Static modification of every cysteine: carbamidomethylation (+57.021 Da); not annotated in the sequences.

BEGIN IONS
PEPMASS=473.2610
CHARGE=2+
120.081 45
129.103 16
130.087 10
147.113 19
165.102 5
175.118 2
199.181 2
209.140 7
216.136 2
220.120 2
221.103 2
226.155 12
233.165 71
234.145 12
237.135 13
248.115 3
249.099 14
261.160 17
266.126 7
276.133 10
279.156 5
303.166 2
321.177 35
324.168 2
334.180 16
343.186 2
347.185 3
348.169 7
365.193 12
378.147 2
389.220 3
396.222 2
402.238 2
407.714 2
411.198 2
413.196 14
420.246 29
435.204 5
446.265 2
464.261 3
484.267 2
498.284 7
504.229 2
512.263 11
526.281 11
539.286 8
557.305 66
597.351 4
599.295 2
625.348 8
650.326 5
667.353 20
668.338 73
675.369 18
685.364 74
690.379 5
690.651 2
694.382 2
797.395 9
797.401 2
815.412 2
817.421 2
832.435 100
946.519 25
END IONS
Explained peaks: 147.113 -> y1 +K | 234.145 -> y2 +S | 321.177 -> y3 +S | 420.246 -> y4 +V | 557.305 -> y5 +H | 279.156 -> y5++ | 685.364 -> y6 +Q | 343.186 -> y6++ | 832.435 -> y7 +F | 261.160 -> b2 +LF | 389.220 -> b3 +Q | 526.281 -> b4 +H | 625.348 -> b5 +V | 129.103 -> y1-H2O | 130.087 -> y1-NH3 | 216.136 -> y2-H2O | 303.166 -> y3-H2O | 402.238 -> y4-H2O | 667.353 -> y6-H2O | 668.338 -> y6-NH3 | 334.180 -> y6-H2O++ | 815.412 -> y7-NH3 | 407.714 -> y7-H2O++ | 233.165 -> a2 | 498.284 -> a4 | 597.351 -> a5 | 464.261 -> parent-H2O++ | 209.140 -> internal HV-CO | 237.135 -> internal HV | 266.126 -> internal QH | 276.133 -> internal FQ | 324.168 -> internal HVS | 365.193 -> internal QHV | 411.198 -> internal HVSS | 413.196 -> internal FQH | 512.263 -> internal FQHV | 120.081 -> imm. F
Best candidate: LFQHVSSK - secure, 99%
Modifications: none; Molecular formula: C43H68N12O12; Precursor mass error: -0.5 ppm; Explained intensity: 84%; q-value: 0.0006; Source protein: Uncharacterized protein LOC113494674 (LOC113494674, A0A7E5VKN5); Protein positions: 407-414; Protein's organism: Trichoplusia ni; Neutral mass: 944.507 Da; Order not shown by the fragments: none

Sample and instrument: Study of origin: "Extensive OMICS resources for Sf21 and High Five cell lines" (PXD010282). Species in the dataset: Spodoptera frugiperda and Trichoplusia ni. The protease here was trypsin. The peak lists were processed by MaxQuant, which moves fragments of known charge to their 1+ m/z.